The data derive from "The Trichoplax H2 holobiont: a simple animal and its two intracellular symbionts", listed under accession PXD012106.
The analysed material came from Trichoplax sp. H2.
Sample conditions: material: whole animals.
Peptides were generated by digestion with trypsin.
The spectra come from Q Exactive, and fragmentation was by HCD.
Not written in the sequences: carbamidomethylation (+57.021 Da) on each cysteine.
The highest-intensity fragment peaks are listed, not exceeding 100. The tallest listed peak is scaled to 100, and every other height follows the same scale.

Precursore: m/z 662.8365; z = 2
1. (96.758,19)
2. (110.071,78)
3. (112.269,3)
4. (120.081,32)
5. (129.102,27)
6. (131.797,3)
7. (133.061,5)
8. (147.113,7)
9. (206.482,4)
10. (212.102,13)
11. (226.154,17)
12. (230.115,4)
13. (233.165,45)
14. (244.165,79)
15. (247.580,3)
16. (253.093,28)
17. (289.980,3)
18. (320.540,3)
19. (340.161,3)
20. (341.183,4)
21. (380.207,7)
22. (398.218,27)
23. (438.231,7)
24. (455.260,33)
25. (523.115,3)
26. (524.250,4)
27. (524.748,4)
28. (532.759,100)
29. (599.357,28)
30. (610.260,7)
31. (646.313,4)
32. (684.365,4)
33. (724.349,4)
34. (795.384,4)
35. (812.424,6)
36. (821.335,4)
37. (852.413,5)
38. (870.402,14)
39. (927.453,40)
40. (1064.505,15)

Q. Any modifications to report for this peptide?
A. None to report.

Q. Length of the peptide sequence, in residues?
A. The peptide is 11 residues long.

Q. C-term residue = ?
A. K, that is, lysine.

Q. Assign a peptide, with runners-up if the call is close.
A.
* FIHDQTQPNPK (0.99)

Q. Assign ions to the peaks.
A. {"imm(H)": 110.07, "imm(F)": 120.08, "y1-18": 129.10, "y1": 147.11, "int. PN": 212.10, "y2-18": 226.15, "int. QT": 230.12, "a2": 233.17, "y2": 244.17, "int. HD": 253.09, "int. QPN": 340.16, "y3-17": 341.18, "b3-18": 380.21, "b3": 398.22, "y4-17": 438.23, "y4": 455.26, "y9-17(2+)": 524.25, "y9-17(2+) isotope": 524.75, "y9(2+)": 532.76, "y6": 684.37, "y7": 812.42, "b7": 870.40, "y8": 927.45, "y9": 1064.51}

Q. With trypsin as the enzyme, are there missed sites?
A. None were missed.

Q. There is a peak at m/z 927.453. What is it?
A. The peak at m/z 927.453 belongs to y8, i.e. the last 8 residues (DQTQPNPK), charge 1+.

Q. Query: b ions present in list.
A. b3 and b7.

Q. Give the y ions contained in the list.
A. y1, y2, y4, y6, y7, y8 and y9.